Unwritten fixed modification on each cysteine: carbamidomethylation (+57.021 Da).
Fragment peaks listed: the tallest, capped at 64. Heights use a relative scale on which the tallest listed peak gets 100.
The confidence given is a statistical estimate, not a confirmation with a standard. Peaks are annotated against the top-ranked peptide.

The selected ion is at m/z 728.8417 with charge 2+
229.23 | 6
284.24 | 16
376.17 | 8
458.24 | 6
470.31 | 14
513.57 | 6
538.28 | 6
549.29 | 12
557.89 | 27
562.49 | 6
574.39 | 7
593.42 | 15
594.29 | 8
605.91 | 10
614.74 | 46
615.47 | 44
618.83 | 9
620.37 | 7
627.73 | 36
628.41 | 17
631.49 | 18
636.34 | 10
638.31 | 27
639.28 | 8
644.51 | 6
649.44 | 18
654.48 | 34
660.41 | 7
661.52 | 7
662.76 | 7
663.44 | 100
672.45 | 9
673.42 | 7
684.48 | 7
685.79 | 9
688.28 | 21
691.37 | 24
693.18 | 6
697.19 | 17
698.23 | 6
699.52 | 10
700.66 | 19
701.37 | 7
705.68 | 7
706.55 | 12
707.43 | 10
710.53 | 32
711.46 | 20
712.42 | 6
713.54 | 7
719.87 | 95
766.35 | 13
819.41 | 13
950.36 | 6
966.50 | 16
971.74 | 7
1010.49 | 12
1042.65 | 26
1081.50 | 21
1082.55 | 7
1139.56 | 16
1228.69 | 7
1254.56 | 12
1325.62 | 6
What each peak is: [(594.29, "y5"), (691.37, "y6"), (819.41, "y7"), (966.50, "y8"), (1081.50, "y9"), (1228.69, "y10"), (614.74, "y10 2+"), (229.23, "b2"), (376.17, "b3"), (638.31, "b5"), (766.35, "b6"), (1010.49, "b8"), (1139.56, "b9"), (1254.56, "b10"), (627.73, "b10 2+"), (1325.62, "b11"), (663.44, "b11 2+"), (605.91, "y10-H2O 2+"), (620.37, "b5-H2O"), (654.48, "b11-H2O 2+"), (719.87, "parent-H2O 2+"), (639.28, "b5 13C"), (1082.55, "y9 13C")]
Proposed sequence: DLFDM[+15.9949]KPFEDAL (0.99)
Modified residues: oxidation on M5; Chemical formula: C66H97N13O22S; Precursor mass error: +6.6 ppm; Matched intensity: 51%; Backbone bonds with an ion: 10 of 11; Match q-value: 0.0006; Neutral mass: 1455.669 Da; Residues the ladder does not order: D1-L2

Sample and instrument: Recorded for this sample: run type: standard; material: synthetic tryptic peptide pool. Instrument used: Orbitrap Fusion ETD. Fragmentation used: CID. Fragment masses are of low resolution, good to about 0.5 m/z. The peptides are synthetic standards.